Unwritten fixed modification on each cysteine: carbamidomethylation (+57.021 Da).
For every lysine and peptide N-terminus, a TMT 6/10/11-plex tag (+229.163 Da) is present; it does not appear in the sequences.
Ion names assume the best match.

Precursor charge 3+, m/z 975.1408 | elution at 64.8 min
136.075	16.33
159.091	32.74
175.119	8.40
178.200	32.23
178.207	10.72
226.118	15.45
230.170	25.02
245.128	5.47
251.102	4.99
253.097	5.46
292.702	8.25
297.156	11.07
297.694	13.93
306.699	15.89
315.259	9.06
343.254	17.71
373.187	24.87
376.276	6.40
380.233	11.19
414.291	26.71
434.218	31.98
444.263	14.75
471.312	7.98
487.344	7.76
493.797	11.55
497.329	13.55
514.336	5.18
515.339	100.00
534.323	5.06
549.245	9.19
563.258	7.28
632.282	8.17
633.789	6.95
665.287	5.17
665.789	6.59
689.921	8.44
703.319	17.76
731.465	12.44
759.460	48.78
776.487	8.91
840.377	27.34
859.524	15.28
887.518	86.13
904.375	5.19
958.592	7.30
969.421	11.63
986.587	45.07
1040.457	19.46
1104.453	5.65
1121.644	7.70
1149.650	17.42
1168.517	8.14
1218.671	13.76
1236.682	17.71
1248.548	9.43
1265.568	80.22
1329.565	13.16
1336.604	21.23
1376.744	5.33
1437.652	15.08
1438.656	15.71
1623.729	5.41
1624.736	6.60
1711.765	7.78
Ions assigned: 175.119 y(1) | 434.218 y(3) | 549.245 y(4) | 904.375 y(7) | 1104.453 y(9) | 1329.565 y(11) | 665.287 y(11)^2+ | 969.421 y(16)^2+ | 343.254 b(1) | 414.291 b(2) | 515.339 b(3) | 759.460 b(5) | 887.518 b(6) | 986.587 b(7) | 1149.650 b(8) | 1236.682 b(9) | 632.282 y(5)-64 | 703.319 y(6)-64 | 840.377 y(7)-64 | 1040.457 y(9)-64 | 1168.517 y(10)-64 | 1265.568 y(11)-64 | 1336.604 y(12)-64 | 1437.652 y(13)-64 | 1623.729 y(14)-64 | 497.329 b(3)-18 | 1218.671 b(9)-18 | 315.259 a(1) | 487.344 a(3) | 731.465 a(5) | 859.524 a(6) | 958.592 a(7) | 226.118 internal PQ | 245.128 internal PF | 251.102 internal YS | 297.156 internal APQ | 373.187 internal PFQ | 563.258 internal PQAEH | 136.075 imm Y | 159.091 imm W | 230.170 cleaved tag | 665.789 y(11)^2+ isotope | 1438.656 y(13)-64 isotope | 1624.736 y(14)-64 isotope
ID: IATPFQVYSWTAPQAEHAM(ox)DCVR (prob. 0.99)
Modified residues: oxidation on M19
Precursor mass error: +0.3 ppm
Explained intensity: 82%
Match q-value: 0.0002
Protein match: Clustered mitochondria protein homolog (Cluh, Q5SW19)
Protein positions: 313-335
Order not shown by the fragments: P4-F5, W10-A12, P13-Q14, A15-E16, H17-M19, C21-V22

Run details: Sampled organism(s): Mus musculus. Recorded for this sample: run type: fraction series; material: liver; genotype: Hlcs floxed; time: 24 h fasted; tmt mix: eGFP-injected control and iCre-injected Hlcs liver knockout; fraction: 11. The enzyme used for digestion was trypsin. Precursors were fragmented using HCD; instrument: Orbitrap Fusion Lumos.